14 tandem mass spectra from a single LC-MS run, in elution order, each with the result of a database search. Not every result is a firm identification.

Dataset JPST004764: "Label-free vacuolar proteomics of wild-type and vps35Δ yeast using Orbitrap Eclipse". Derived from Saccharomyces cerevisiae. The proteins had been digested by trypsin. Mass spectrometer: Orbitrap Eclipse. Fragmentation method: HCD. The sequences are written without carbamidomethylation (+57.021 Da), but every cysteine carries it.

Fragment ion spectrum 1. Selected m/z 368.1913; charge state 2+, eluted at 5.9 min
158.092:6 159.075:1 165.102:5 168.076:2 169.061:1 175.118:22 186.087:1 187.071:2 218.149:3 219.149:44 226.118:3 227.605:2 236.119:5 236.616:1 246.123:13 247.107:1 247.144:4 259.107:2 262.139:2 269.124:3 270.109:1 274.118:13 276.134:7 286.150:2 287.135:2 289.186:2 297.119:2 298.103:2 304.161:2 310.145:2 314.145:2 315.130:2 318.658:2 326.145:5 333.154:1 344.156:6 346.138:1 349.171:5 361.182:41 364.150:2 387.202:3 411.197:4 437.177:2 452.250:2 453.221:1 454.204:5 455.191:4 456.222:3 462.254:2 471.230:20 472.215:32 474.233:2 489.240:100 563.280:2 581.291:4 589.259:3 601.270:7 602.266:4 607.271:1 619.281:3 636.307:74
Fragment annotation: -
Matches: none found

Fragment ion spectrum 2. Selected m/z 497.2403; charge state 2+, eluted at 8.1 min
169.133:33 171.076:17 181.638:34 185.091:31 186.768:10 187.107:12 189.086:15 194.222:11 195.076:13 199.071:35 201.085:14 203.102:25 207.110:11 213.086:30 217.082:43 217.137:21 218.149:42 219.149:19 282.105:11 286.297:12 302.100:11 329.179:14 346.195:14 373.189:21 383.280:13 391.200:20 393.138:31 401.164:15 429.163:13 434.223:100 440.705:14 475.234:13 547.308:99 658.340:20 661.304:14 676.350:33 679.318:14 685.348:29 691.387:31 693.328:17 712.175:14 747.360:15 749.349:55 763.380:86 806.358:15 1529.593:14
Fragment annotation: -
Matches: unidentified

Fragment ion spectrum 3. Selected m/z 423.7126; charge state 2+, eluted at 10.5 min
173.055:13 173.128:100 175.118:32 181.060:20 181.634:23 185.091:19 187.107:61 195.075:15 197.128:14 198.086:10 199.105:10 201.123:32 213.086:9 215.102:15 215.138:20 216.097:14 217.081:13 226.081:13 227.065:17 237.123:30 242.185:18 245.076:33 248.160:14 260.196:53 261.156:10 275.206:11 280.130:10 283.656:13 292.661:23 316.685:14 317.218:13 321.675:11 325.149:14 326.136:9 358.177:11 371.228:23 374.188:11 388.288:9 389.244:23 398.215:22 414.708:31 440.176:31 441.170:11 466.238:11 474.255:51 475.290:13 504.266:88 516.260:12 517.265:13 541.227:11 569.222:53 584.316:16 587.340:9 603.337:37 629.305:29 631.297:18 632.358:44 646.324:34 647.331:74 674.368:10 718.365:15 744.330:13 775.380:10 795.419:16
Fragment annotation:
216.097 a2
226.081 b2-H2O
227.065 b2-NH3
242.185 y2-H2O
260.196 y2
325.149 b3-H2O
326.136 b3-NH3
371.228 y3-H2O
389.244 y3
414.708 parent-H2O^2
440.176 b4-H2O
441.170 b4-NH3
504.266 y4
569.222 b5-H2O
603.337 y5
718.365 y6
Matches:
* QDVDEIK (0.95)
Mods: none; Elemental formula: C35H59N9O15; Bond coverage: 5 of 6; Taxon: Saccharomyces cerevisiae

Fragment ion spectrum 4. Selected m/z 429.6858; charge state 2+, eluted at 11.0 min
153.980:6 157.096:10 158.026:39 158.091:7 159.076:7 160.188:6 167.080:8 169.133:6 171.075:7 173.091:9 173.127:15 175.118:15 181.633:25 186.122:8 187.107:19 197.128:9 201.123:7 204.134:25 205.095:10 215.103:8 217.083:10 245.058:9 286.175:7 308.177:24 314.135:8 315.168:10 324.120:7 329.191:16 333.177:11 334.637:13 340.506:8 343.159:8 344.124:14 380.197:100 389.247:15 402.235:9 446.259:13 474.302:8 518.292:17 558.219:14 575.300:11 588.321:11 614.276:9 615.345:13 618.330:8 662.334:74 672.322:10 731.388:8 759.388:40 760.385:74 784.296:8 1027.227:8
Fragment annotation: -
Matches: no peptide assigned

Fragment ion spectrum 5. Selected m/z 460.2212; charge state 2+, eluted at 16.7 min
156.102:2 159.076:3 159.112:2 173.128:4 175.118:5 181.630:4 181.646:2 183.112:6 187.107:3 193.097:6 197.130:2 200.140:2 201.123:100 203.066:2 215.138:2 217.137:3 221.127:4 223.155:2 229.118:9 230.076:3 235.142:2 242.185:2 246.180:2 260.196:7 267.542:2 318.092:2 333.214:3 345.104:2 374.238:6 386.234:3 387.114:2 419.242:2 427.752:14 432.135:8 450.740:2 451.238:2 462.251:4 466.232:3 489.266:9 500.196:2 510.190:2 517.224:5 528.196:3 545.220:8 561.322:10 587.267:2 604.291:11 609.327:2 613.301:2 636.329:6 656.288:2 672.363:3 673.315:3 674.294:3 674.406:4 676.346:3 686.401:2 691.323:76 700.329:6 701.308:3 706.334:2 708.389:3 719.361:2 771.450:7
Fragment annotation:
201.123 a2
203.066 internal SD
229.118 b2
230.076 internal DN
242.185 y2-H2O
260.196 y2
318.092 internal SDD
345.104 internal DDN
374.238 y3
432.135 internal SDDN
489.266 y4
528.196 b5-H2O
587.267 y5-NH3
604.291 y5
673.315 y6-H2O
674.294 y6-NH3
691.323 y6
Matches:
* DLSDDNLK (0.90)
Mods: none; Elemental formula: C37H62N10O17; Bond coverage: 5 of 7; Taxon: Saccharomyces cerevisiae

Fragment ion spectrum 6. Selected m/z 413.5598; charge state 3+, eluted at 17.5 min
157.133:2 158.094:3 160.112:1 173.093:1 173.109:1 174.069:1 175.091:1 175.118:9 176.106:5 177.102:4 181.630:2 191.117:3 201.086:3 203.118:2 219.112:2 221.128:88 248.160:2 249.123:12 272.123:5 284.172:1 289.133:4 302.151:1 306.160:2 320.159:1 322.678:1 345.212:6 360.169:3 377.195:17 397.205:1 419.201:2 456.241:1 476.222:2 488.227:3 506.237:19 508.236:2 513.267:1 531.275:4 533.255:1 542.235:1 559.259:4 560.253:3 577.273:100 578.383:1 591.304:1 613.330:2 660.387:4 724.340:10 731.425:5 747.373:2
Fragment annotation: -
Matches: no reliable match

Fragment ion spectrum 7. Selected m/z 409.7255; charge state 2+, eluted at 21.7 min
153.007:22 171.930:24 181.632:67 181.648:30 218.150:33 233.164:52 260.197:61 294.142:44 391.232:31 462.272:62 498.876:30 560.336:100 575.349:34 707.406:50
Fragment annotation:
260.197 y2
391.232 y3
462.272 y4
575.349 y5
Matches:
* ENIAMLK (0.90)
Mods: none; Elemental formula: C35H63N9O11S; Bond coverage: 4 of 6; Taxon: Saccharomyces cerevisiae

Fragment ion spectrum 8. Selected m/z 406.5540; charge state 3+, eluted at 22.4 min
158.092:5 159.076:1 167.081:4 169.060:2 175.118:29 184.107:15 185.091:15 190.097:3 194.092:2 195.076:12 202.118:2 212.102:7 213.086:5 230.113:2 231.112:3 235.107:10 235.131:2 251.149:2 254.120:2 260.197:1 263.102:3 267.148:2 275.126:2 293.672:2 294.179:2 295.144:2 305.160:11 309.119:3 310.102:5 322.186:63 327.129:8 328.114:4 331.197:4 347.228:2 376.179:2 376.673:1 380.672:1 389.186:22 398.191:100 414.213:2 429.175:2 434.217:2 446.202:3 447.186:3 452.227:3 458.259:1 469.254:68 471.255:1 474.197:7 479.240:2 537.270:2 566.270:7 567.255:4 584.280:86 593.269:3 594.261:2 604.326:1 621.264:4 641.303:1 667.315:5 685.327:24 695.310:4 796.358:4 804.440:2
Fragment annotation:
260.197 y2
347.228 y3
414.213 b3
458.259 y4-NH3
471.255 y8^2
604.326 y5
804.440 y7
Matches:
* YLHSLEQSLK (0.60)
* none of these (0.40)

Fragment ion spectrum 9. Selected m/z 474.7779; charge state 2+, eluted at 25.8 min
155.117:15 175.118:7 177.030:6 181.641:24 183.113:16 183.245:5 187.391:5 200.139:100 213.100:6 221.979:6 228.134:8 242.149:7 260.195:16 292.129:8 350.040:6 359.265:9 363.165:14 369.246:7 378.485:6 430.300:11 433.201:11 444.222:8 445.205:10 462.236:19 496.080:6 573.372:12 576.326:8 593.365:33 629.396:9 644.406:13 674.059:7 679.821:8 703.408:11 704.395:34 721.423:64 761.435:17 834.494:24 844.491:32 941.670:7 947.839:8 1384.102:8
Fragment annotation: -
Matches: unassigned

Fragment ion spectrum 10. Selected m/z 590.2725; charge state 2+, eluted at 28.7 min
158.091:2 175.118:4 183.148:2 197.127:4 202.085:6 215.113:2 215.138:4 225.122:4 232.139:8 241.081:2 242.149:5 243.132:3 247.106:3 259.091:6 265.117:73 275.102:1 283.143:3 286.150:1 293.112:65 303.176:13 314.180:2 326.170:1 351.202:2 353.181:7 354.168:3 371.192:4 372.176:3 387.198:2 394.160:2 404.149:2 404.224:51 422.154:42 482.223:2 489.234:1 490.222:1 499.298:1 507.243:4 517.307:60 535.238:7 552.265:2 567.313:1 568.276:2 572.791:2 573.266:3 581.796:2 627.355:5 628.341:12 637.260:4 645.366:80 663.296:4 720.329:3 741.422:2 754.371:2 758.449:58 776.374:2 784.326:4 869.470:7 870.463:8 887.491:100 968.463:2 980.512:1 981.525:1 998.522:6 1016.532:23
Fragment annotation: -
Matches: no reliable match
Several fragments fit a peptide of similar m/z: YEELQITAGR (2+), giving y1 175.118, y2 232.139, b2 293.112, y3 303.176, y4 404.224, b3 422.154, y5 517.307, b4 535.238, y6 645.366, b5 663.296, y7 758.449, y8 887.491, y9 1016.532

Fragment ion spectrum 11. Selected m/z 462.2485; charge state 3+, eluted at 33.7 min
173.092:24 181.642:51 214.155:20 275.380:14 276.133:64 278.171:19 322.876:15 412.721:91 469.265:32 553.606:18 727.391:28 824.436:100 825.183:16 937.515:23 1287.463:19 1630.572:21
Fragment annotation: -
Matches: none found

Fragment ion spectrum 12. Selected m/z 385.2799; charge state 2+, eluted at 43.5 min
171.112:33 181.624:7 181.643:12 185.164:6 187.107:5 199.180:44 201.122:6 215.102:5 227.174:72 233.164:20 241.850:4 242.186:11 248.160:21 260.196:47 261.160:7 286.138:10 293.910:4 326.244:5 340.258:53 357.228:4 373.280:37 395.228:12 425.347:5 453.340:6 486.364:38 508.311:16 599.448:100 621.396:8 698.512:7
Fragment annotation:
171.112 b2
199.180 internal LL-CO
227.174 internal LL
242.186 y2-H2O
260.196 y2
326.244 internal VLL
340.258 internal LLL
373.280 y3
453.340 internal LLLL
486.364 y4
599.448 y5
698.512 y6
Matches:
* AVLLLLK (0.45)
* AVLLLIK (0.45)
These differ only by I and L, which have the same mass.

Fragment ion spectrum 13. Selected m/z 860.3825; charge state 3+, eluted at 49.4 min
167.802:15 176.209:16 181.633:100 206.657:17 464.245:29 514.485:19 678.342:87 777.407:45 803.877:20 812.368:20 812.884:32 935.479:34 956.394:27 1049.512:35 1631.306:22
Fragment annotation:
464.245 y4
678.342 y6
777.407 y7
803.877 y15-NH3^2
935.479 y9
956.394 b8
1049.512 y10
Matches:
* YGNYNSWAPSFNENGTVVDSTTR (0.90)
Mods: none; Elemental formula: C112H159N31O40; Bond coverage: 6 of 22; Taxon: Saccharomyces cerevisiae

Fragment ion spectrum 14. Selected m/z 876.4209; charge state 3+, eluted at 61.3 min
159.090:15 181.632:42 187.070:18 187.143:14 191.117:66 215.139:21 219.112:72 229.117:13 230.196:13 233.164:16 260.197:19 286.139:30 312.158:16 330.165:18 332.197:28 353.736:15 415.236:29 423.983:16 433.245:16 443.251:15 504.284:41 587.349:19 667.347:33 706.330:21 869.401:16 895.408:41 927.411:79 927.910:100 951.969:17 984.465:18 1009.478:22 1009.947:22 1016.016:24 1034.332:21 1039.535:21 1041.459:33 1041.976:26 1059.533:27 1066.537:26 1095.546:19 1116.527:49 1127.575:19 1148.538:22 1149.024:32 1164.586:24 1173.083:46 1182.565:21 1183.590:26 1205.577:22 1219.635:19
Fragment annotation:
159.090 W immonium
191.117 a2
219.112 b2
260.197 y2
312.158 internal TLD-H2O
330.165 internal TLD
332.197 b3
415.236 b4-H2O
433.245 b4
443.251 internal LTLD
504.284 y4
667.347 y5
869.401 y7
895.408 y16-CH4SO^2
927.411 y16^2
927.910 y16^2 isotope
1041.459 y18^2
1116.527 y20-CH4SO^2
1148.538 y20^2
Matches:
* AFLTLDLPGFGHSSEWSDYPM(+15.99)LK (0.90)
Mods: oxidation on M21; Elemental formula: C122H175N27O36S; Bond coverage: 9 of 22; Taxon: Saccharomyces cerevisiae